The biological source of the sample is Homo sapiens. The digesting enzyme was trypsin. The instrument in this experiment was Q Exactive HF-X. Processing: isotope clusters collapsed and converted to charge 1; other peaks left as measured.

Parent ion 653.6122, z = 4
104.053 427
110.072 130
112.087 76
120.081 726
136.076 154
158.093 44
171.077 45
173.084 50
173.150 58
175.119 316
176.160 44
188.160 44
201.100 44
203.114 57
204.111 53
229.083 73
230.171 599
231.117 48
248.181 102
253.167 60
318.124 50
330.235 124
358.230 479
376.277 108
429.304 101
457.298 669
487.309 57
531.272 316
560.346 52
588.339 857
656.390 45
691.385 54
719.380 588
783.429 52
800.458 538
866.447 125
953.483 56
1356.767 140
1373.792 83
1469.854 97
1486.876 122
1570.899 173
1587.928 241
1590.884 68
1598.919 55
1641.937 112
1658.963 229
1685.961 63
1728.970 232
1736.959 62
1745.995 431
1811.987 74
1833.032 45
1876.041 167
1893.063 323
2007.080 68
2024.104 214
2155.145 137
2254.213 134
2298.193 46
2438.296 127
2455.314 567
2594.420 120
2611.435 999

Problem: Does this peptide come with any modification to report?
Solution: Yes. Modification list: a TMT 6/10/11-plex tag on the N-terminus, a TMT 6/10/11-plex tag on K11 and carbamidomethylation on C17.

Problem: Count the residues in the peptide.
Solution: Residue count: 18.

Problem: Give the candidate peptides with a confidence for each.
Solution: (tmt)-QVMMFSATLSK(tmt)EIRPVC(cam)R (firm)

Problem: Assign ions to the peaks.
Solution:
m/z 175.119: y1
m/z 531.272: y4
m/z 800.458: y6
m/z 1373.792: y9
m/z 1486.876: y10
m/z 1587.928: y11
m/z 1658.963: y12
m/z 1745.995: y13
m/z 1893.063: y14
m/z 2024.104: y15
m/z 2155.145: y16
m/z 2254.213: y17
m/z 358.230: b1
m/z 457.298: b2
m/z 588.339: b3
m/z 719.380: b4
m/z 866.447: b5
m/z 953.483: b6
m/z 1811.987: b12
m/z 158.093: y1-NH3
m/z 318.124: y2-NH3
m/z 783.429: y6-NH3
m/z 1356.767: y9-NH3
m/z 1469.854: y10-NH3
m/z 1570.899: y11-NH3
m/z 1641.937: y12-NH3
m/z 1728.970: y13-NH3
m/z 1876.041: y14-NH3
m/z 2007.080: y15-NH3
m/z 330.235: a1
m/z 429.304: a2
m/z 560.346: a3
m/z 691.385: a4
m/z 2611.435: prec
m/z 231.117: int VM
m/z 487.309: int K(tmt)E
m/z 104.053: immonium M
m/z 112.087: immonium R-NH3
m/z 120.081: immonium F
m/z 230.171: intact tag

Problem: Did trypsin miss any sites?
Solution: 1 altogether: after K11.

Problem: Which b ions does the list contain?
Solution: b1, b2, b3, b4, b5, b6 and b12.

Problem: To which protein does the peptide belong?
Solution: Spliceosome RNA helicase DDX39B (DDX39B, Q13838), residues 223 to 240.